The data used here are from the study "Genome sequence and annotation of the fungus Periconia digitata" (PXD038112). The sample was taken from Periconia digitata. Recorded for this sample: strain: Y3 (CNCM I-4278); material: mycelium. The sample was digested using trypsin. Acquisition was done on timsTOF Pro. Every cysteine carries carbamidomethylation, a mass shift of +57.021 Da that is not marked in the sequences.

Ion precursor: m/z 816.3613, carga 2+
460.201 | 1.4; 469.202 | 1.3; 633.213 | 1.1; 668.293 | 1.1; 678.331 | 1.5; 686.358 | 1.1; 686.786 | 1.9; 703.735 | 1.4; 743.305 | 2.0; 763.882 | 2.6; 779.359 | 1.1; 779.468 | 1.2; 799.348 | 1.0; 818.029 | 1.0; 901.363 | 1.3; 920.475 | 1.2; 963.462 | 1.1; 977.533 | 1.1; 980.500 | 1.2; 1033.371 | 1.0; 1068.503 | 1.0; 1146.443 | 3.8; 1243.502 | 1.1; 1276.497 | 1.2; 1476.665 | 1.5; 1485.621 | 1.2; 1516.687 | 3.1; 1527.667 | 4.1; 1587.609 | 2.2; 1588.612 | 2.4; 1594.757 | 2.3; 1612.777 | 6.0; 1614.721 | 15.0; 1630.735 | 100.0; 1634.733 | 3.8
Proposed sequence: NMENYHEDIPELK, strong
Elemental formula: C70H106N18O25S
Theoretical neutral mass: 1630.7297 Da
Error: -13.3 ppm
Matched intensity: 8%
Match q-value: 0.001
From protein: RNI-like protein (PDIGIT_LOCUS5436, A0A9W4UDP1)
Location: 835-847
Precursor neutral mass: 1630.708 Da
Order taken from the database: N1-Y5, H6-D8
Ion assignments: b_11^2 (686.786), b_12^2 (743.305), y_8-17 (963.462), y_8 (980.500), b_8 (1033.371), b_9 (1146.443), b_10 (1243.502), b_12 (1485.621)